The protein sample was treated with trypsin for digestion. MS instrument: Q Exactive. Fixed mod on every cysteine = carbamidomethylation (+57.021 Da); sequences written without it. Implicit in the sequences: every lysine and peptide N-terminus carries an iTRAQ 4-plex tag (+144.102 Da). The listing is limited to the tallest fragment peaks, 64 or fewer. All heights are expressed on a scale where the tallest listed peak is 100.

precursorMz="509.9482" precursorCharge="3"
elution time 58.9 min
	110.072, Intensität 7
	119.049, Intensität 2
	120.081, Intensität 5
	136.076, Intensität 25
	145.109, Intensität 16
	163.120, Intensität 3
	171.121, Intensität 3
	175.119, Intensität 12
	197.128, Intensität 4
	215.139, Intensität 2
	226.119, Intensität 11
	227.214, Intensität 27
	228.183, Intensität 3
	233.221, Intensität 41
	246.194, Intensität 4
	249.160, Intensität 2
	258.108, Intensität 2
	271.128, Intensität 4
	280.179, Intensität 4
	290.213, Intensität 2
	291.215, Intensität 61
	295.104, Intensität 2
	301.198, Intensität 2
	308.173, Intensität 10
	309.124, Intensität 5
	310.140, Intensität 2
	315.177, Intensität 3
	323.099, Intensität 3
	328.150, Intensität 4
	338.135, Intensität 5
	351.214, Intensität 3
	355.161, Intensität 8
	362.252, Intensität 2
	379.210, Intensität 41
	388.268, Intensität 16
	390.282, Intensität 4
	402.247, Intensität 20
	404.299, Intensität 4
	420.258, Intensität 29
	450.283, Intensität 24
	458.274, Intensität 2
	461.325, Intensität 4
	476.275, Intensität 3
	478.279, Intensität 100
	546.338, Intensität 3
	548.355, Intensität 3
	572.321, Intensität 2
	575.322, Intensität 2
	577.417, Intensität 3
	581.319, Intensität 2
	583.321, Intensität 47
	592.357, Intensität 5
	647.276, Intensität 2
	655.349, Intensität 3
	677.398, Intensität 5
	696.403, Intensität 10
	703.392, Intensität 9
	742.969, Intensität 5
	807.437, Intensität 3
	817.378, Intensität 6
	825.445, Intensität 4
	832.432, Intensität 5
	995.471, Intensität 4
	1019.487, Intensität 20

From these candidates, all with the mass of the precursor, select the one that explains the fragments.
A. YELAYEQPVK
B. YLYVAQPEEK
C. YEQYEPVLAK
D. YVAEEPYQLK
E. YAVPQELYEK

Pick E, YAVPQELYEK. b and y ions matched: 3 for A, 3 for B, 3 for C, 4 for D and 10 for E.

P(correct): 0.99
Interpreted peaks: 136.076 = Y immonium, 145.109 = cleaved tag, 197.128 = int VP, 226.119 = int PQ, 258.108 = int QE, 280.179 = a(1)+, 291.215 = y(1)+, 308.173 = b(1)+, 351.214 = a(2)+, 355.161 = int PQE, 379.210 = b(2)+, 402.247 = y(2)-H2O+, 420.258 = y(2)+, 450.283 = a(3)+, 478.279 = b(3)+, 583.321 = y(3)+, 696.403 = y(4)+, 703.392 = b(5)+, 807.437 = y(5)-H2O+, 825.445 = y(5)+, 832.432 = b(6)+